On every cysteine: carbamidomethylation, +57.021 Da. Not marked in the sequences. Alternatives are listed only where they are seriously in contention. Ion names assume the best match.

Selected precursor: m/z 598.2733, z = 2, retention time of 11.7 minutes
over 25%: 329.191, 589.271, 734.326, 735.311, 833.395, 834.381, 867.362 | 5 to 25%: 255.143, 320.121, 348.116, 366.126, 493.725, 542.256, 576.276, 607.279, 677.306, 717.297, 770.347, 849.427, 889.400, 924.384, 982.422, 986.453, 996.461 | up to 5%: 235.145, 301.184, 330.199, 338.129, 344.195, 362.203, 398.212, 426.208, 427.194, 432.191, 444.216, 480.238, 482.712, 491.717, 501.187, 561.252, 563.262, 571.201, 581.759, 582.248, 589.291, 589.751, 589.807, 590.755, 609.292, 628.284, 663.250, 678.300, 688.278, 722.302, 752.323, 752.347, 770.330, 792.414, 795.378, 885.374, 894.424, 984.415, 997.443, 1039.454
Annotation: 329.191 y3+; 444.216 y4+; 607.279 y5+; 722.302 y6+; 885.374 y7+; 982.422 y8+; 491.717 y8++; 589.271 b5+; 752.347 b6+; 867.362 b7+; 924.384 b8+; 255.143 y2-NH3+; 426.208 y4-H2O+; 427.194 y4-NH3+; 482.712 y8-H2O++; 561.252 y9-NH3++; 734.326 b6-H2O+; 735.311 b6-NH3+
Peptide call: GRPYDYN(+0.98)GPR, 0.99
Mods: deamidation on N7
Calculated mass: 1194.5418 Da
Precursor error: -8.1 ppm
Precursor neutral mass: 1194.532 Da

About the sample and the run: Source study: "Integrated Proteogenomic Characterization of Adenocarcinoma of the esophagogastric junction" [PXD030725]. The biological material was derived from Homo sapiens. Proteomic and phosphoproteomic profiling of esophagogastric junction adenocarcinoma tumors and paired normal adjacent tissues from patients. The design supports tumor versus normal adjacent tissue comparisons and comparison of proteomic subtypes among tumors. Tissue ground under liquid nitrogen, lysed, TCA precipitated, trypsin digested; phosphopeptides enriched by IMAC; nanoElute reversed-phase gradient, timsTOF Pro in PASEF mode. Sample conditions: material: esophagogastric junction tissue. Digestion of the proteins employed trypsin.